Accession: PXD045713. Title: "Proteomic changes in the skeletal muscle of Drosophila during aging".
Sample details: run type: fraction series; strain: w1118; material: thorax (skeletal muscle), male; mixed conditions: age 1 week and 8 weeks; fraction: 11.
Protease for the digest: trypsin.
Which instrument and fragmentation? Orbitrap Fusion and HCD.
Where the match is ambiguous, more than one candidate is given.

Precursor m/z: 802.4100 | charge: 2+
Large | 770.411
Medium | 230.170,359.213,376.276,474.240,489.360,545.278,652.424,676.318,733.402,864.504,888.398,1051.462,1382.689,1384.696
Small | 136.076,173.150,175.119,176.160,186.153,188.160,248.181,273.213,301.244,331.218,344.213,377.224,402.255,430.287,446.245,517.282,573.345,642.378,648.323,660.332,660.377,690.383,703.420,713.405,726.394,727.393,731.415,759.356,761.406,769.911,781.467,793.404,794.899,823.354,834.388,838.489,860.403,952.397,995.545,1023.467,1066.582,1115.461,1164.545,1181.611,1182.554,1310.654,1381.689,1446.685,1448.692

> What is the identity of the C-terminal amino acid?
Lysine, written K.

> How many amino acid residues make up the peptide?
Peptide length = 9 residues.

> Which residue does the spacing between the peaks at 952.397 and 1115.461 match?
Spacing 163.064 -> tyrosine (Y), residue mass 163.063.

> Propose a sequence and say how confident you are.
* [TMT6plex]-EDAMM[Oxidation]EYLK[TMT6plex] - 98%

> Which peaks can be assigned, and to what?
imm Y at 136.076, intact tag at 230.170, a1 at 331.218, b1 at 359.213, y1 at 376.276, a2 at 446.245, b2 at 474.240, y2 at 489.360, a3 at 517.282, b3 at 545.278, a4 at 648.323, y3 at 652.424, b4 at 676.318, b5-CH4SO at 759.356, parent-CH4SO²⁺ at 770.411, y4 at 781.467, parent-H2O²⁺ at 793.404, b5 at 823.354, y5-CH4SO at 864.504, b6-CH4SO at 888.398, b6 at 952.397, y6-CH4SO at 995.545, b7-CH4SO at 1051.462, y7-CH4SO at 1066.582, b7 at 1115.461, b8-CH4SO at 1164.545, y8-CH4SO at 1181.611

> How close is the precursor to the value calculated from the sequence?
Theoretical m/z = 802.4092, thus error = +1.0 ppm.